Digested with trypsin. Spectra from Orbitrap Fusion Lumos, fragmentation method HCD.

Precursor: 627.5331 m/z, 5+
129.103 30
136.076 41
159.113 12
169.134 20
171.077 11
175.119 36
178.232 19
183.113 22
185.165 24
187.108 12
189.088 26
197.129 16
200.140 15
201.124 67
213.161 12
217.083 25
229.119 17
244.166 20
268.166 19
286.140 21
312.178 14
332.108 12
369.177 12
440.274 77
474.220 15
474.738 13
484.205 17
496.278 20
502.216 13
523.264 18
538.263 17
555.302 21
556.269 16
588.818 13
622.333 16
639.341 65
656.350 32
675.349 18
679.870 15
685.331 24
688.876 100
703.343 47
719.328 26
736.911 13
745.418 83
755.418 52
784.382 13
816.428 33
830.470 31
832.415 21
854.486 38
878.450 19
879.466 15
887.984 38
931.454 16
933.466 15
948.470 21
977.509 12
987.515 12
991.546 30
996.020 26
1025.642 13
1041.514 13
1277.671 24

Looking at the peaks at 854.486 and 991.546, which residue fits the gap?
Observed difference: 137.060. Matching residue: histidine (H). Residue mass: 137.059.

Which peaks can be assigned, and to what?
175.12 is y1 +R, 312.18 is y2 +H, 440.27 is y3 +K, 555.30 is y4 +N(deam), 656.35 is y5 +T, 755.42 is y6 +V, 854.49 is y7 +V, 991.55 is y8 +H, 588.82 is y10 2+ +NA, 1277.67 is y11 +T, 639.34 is y11 2+, 688.88 is y12 2+ +V, 745.42 is y13 2+ +I, 830.47 is y15 2+ +GL, 887.98 is y16 2+ +D, 996.02 is y18 2+ +SE, 229.12 is b2 +EV, 496.28 is b5 +PVA, 784.38 is b9, 931.45 is b10 +F, 679.87 is y12-H2O 2+, 736.91 is y13-NH3 2+, 879.47 is y16-NH3 2+, 987.52 is y18-NH3 2+, 201.12 is a2, 159.11 is internal VS-CO, 169.13 is internal VP-CO, 185.17 is internal IV-CO, 187.11 is internal VS, 189.09 is internal SE-CO, 197.13 is internal VP, 213.16 is internal IV, 217.08 is internal SE, 268.17 is internal PVA, 286.14 is internal DGL, 332.11 is internal SED

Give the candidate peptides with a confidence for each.
EVPVASGSGFIVSEDGLIVTNAHVVTN(deam)KHR (confident, 98%)

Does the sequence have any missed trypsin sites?
Yes: after K28 (1 in all).

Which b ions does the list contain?
b2, b5, b9 and b10.

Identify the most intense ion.
At m/z 688.876: y12 2+, corresponding to the last 12 residues (VTNAHVVTNKHR), charge 2+.